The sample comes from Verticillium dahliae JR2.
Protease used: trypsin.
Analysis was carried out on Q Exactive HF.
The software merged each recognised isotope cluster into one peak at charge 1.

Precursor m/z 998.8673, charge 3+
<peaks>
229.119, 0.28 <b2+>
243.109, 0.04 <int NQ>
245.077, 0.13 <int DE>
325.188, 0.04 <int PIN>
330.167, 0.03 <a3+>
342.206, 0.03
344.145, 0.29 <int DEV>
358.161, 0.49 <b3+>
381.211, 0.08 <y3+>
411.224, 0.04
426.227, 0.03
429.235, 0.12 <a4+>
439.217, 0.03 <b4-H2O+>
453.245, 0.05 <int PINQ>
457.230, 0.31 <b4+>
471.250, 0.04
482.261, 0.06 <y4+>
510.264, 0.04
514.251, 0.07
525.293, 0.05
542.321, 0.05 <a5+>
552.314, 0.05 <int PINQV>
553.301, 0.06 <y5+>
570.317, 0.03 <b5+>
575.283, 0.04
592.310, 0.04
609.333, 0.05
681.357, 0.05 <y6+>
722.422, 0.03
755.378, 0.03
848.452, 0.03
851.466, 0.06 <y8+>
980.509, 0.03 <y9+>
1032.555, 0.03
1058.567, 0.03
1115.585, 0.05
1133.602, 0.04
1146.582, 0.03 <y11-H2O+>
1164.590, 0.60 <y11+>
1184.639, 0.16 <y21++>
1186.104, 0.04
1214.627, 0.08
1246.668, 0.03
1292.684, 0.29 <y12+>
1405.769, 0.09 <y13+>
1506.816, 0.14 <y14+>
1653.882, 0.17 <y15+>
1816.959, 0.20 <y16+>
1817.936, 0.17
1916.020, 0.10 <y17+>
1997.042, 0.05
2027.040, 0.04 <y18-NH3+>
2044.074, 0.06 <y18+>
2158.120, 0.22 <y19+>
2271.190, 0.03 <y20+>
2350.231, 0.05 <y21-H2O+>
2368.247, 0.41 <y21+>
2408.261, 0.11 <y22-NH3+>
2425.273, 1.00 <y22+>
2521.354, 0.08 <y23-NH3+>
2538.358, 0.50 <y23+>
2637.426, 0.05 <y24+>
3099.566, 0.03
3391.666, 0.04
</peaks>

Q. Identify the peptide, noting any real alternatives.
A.
1) IDEVLGPINQVYFTIKPSEGIQATSFK (near certain)

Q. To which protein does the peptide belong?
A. H/ACA ribonucleoprotein complex subunit (BJF96_g10016, A0A444RJI1), residues 76 to 102.

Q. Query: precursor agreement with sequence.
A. With a calculated m/z of 998.8656, the error comes to +1.7 ppm.

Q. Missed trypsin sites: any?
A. Zero.

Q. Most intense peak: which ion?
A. The peak at m/z 2425.273 is the ion y22+, which here means the last 22 residues (GPINQVYFTIKPSEGIQATSFK), charge 1+.